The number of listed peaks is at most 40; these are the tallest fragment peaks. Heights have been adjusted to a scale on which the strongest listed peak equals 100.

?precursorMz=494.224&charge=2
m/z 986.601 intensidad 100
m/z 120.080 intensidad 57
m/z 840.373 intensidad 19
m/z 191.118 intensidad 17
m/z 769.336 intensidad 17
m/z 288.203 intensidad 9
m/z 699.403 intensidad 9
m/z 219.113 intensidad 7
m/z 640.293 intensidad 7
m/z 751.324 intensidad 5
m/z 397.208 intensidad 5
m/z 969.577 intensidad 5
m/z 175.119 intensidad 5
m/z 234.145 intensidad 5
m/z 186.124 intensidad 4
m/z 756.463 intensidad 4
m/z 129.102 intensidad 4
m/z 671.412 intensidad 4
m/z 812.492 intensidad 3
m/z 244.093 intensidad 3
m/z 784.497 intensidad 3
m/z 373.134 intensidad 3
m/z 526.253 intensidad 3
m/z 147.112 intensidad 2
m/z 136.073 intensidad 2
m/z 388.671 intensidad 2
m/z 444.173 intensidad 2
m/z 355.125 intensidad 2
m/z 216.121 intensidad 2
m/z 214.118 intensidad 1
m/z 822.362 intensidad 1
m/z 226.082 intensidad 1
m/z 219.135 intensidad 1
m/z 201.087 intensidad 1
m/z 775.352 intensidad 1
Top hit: FAENEYSK
Conf.: confident, 99%
Modified residues: none; Formula: C44H62N10O16; Theoretical neutral mass: 986.4345 Da; Intensity explained: 51%; Cleavages seen: 7 of 7; Residues whose order the peaks leave open: none
Marked peaks:
  120.080 imm. F
  129.102 y1-H2O
  147.112 y1
  191.118 a2
  201.087 int(AE)
  219.113 b2
  226.082 int(EN-H2O)
  234.145 y2
  244.093 int(EN)
  355.125 int(ENE-H2O)
  373.134 int(ENE)
  397.208 y3
  444.173 int(AENE)
  526.253 y4
  640.293 y5
  751.324 y6-H2O
  769.336 y6
  822.362 y7-H2O
  840.373 y7

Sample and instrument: Cleavage enzyme: trypsin.